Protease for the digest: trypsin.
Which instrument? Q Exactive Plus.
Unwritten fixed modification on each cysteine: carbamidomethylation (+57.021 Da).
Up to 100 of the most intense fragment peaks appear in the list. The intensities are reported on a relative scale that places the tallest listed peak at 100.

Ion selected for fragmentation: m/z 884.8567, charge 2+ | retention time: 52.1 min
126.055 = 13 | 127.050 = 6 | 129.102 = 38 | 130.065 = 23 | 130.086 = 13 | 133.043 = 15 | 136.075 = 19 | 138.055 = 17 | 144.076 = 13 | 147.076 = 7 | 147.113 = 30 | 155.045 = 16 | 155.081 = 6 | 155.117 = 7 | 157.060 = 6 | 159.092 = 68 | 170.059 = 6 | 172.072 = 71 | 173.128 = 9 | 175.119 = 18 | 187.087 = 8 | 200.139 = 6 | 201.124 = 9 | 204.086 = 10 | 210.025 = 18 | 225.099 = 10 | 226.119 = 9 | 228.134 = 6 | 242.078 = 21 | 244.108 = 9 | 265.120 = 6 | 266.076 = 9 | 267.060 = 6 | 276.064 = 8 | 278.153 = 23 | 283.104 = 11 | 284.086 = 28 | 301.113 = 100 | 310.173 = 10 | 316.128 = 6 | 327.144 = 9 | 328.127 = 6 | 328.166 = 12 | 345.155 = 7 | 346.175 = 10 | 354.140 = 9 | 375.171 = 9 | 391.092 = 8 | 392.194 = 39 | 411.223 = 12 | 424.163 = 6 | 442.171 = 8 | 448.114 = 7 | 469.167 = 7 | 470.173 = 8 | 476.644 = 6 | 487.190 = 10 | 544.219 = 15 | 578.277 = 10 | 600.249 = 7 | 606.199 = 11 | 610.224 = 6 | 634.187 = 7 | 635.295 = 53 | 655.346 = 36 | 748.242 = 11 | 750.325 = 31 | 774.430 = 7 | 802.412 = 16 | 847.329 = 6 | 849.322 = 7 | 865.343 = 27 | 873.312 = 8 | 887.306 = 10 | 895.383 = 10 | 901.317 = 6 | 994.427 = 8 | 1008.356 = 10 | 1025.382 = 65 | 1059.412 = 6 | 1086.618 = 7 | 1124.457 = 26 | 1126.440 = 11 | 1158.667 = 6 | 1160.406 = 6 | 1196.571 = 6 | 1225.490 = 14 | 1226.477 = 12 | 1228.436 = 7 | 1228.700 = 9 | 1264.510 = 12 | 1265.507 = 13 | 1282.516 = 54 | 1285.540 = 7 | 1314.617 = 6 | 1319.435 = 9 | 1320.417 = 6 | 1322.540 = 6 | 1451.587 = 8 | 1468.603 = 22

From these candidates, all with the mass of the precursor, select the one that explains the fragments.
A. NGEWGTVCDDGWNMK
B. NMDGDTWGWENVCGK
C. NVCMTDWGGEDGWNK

A = NGEWGTVCDDGWNMK. Count of matched b and y ions: 16 for A, 1 for B and 2 for C.

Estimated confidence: 99%
Marked peaks: 129.102 [y1-H2O]; 130.086 [y1-NH3]; 133.043 [imm C(cam)]; 144.076 [a2]; 147.113 [y1]; 155.045 [b2-NH3]; 159.092 [imm W]; 172.072 [b2]; 173.128 [int. TV-CO]; 201.124 [int. TV]; 244.108 [int. WG]; 276.064 [int. CD]; 278.153 [y2]; 283.104 [b3-H2O]; 284.086 [b3-NH3]; 301.113 [b3]; 316.128 [int. EW]; 327.144 [int. WGT-H2O]; 345.155 [int. WGT]; 375.171 [y3-NH3]; 391.092 [int. CDD]; 392.194 [y3]; 448.114 [int. CDDG]; 470.173 [b4-NH3]; 487.190 [b4]; 544.219 [b5]; 578.277 [y4]; 635.295 [y5]; 750.325 [y6]; 847.329 [y7-H2O]; 865.343 [y7]; 1008.356 [y8-NH3]; 1025.382 [y8]; 1124.457 [y9]; 1225.490 [y10]; 1264.510 [y11-H2O]; 1265.507 [y11-NH3]; 1282.516 [y11]; 1451.587 [y12-NH3]; 1468.603 [y12]